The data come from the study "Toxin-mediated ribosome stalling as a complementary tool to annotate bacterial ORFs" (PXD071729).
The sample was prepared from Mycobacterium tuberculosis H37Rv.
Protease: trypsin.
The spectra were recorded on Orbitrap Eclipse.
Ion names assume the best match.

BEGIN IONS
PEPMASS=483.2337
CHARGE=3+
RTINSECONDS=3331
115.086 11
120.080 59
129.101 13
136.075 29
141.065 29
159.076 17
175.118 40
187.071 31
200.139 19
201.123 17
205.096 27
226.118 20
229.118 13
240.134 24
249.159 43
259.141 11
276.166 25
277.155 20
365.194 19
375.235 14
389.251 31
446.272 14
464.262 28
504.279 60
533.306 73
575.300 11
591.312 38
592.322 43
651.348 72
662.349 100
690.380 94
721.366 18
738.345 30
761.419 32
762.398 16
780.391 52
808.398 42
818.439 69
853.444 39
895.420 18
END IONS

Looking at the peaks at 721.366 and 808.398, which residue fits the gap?
For a gap of 87.032, the match is serine (S), with residue mass 87.032.

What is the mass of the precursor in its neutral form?
The expression (m/z − 1.00728) × 3 evaluates to 1446.679 Da.

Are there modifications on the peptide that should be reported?
Yes. Mods: oxidation to kynurenine on W11.

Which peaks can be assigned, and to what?
175.118 -> y1; 365.194 -> y2; 464.262 -> y3; 592.322 -> y4; 721.366 -> y5; 808.398 -> y6; 187.071 -> b2; 575.300 -> y4-NH3; 159.076 -> a2

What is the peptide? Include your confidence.
EGVEPQSEQVW(+3.99)R (90%)